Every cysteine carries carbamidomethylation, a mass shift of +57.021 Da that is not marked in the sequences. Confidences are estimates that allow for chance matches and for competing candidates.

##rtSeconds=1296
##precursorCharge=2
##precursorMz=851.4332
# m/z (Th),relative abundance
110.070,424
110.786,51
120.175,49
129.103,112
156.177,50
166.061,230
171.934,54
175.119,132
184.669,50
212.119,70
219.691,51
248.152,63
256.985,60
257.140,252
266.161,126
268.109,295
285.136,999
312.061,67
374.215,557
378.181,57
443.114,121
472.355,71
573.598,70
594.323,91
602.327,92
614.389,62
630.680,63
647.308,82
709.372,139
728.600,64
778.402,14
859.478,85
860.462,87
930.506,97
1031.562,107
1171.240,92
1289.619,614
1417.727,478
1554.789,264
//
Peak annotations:
mz,ion
285.136,b2
1289.619,y11
374.215,y3
1417.727,y12
110.070,imm. H
1554.789,y13
257.140,a2
709.372,y12 2+
175.119,y1
266.161,int HK
1031.562,y9
930.506,y8
602.327,y5
859.478,y7
Proposed peptide: FHKEETAKELDAQR (prob. 99%)
Molecular formula: C73H116N22O25
Monoisotopic mass: 1700.8482 Da
Mass error: +2.1 ppm
Share of listed intensity explained: 68%
Source protein: Phosphoglycerate kinase (pgk, A0A0B7GTT2)

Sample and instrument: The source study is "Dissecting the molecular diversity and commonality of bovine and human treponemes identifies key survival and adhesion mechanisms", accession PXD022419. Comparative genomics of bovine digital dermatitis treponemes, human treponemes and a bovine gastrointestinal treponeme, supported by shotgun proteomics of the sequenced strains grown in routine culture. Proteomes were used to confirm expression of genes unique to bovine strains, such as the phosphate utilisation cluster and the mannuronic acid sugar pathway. Recorded for this sample: material: cell pellet. The sample was digested using trypsin. The mass spectrometer was Q Exactive.